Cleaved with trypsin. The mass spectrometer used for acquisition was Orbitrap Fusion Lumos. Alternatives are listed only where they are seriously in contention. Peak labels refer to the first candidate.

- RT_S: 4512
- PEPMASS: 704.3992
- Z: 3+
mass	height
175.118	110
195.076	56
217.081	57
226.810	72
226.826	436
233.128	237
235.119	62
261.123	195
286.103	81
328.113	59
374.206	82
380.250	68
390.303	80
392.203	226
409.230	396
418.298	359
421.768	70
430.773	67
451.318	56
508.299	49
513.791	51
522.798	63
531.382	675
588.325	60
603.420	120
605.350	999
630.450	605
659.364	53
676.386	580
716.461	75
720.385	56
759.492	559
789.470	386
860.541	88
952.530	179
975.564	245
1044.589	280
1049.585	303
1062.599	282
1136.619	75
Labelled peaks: {"y1 +R": 175.12, "y3 +PH": 409.23, "y4 +V": 508.30, "y5 +P": 605.35, "y6 +A": 676.39, "y7 +L": 789.47, "y8 +Y": 952.53, "y9 +P": 1049.59, "y10 +S": 1136.62, "b1 +(+304.21)-L": 418.30, "b2 +L": 531.38, "b3 +V": 630.45, "b4 +E": 759.49, "b5 +T": 860.54, "b6 +D": 975.56, "b7 +S": 1062.60, "y3-NH3": 392.20, "y5-NH3": 588.33, "y6-NH3": 659.36, "b7-H2O": 1044.59, "a1": 390.30, "internal-TD": 217.08, "internal-PY-CO": 233.13, "internal-PH": 235.12, "internal-PY": 261.12, "internal-PYL": 374.21}
Best hit: (+304.21)-LLVETDSPYLAPVPHR (confidence 99%)
Molecular formula: C91[13C]7H156N22[15N]2O27; Matched intensity: 84%; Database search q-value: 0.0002; Order taken from the database: P14-H15